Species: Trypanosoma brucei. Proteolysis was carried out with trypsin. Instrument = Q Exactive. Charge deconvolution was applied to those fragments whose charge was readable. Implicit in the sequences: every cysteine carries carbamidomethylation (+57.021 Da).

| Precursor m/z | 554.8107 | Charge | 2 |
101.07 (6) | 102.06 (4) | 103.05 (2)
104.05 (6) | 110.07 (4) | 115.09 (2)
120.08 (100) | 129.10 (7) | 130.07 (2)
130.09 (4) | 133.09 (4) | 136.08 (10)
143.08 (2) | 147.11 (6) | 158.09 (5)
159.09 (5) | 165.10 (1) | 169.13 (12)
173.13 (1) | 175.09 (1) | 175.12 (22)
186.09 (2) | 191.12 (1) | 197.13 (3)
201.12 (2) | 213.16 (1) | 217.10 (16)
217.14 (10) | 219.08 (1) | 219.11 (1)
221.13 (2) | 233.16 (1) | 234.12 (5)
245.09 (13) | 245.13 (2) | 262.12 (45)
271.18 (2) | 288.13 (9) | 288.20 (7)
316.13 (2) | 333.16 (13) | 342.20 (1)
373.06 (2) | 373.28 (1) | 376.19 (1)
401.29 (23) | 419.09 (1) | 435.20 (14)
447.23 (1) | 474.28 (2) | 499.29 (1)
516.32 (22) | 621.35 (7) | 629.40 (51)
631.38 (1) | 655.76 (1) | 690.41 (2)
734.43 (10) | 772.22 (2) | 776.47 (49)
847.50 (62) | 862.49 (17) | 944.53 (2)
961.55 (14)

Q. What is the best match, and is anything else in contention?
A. FNAFLDLLR
Confidence: near certain

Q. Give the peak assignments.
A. 175.12 is y1 | 288.20 is y2 | 401.29 is y3 | 516.32 is y4 | 629.40 is y5 | 776.47 is y6 | 847.50 is y7 | 961.55 is y8 | 262.12 is b2 | 333.16 is b3 | 158.09 is y1-NH3 | 271.18 is y2-NH3 | 499.29 is y4-NH3 | 944.53 is y8-NH3 | 245.09 is b2-NH3 | 316.13 is b3-NH3 | 234.12 is a2 | 186.09 is int. NA | 191.12 is int. AF-CO | 219.11 is int. AF | 342.20 is int. LDL | 376.19 is int. FLD | 447.23 is int. AFLD | 120.08 is imm F

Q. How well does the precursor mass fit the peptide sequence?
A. From the calculated m/z, 554.8111, an error of -0.8 ppm follows.